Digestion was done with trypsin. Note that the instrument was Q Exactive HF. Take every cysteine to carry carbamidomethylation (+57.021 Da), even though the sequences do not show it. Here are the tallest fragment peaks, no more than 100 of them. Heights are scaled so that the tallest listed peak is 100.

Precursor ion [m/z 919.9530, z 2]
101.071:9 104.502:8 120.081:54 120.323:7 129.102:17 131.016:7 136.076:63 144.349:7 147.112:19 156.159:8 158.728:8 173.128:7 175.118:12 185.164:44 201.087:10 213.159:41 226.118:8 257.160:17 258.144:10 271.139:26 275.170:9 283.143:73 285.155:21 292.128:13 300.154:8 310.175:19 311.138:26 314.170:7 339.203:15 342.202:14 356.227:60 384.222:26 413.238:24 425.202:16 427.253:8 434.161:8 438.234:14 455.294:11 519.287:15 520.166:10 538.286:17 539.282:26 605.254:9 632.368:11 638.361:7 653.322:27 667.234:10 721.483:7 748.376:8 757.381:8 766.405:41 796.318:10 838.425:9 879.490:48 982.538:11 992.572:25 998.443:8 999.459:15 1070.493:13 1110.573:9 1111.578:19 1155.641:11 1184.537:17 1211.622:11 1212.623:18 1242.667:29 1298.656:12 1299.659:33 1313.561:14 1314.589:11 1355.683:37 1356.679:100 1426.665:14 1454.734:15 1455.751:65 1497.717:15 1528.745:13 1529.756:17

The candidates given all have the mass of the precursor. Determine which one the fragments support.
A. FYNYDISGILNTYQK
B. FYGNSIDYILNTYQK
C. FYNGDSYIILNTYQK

FYNGDSYIILNTYQK (C). Per candidate, the matched b and y ions number 9 for A, 9 for B and 12 for C.

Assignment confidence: 0.99
Fragment matches: immonium Q 101.071, immonium F 120.081, y1-H2O 129.102, immonium Y 136.076, y1 147.112, y2-H2O 257.160, y2-NH3 258.144, y2 275.170, a2 283.143, b2 311.138, y3 438.234, y4 539.282, y5 653.322, b6-NH3 667.234, y6 766.405, y7 879.490, y8 992.572, y9 1155.641, y10 1242.667, y13 1528.745, y13 13C 1529.756
Probably co-isolated: VGGGIVGSTETFTISGVTR (2+), giving y1 175.118, b4 271.139, b5 384.222, y5 519.287, y6 632.368, y10 1110.573, y11 1211.622, y12 1298.656, y13 1355.683, y14 1454.734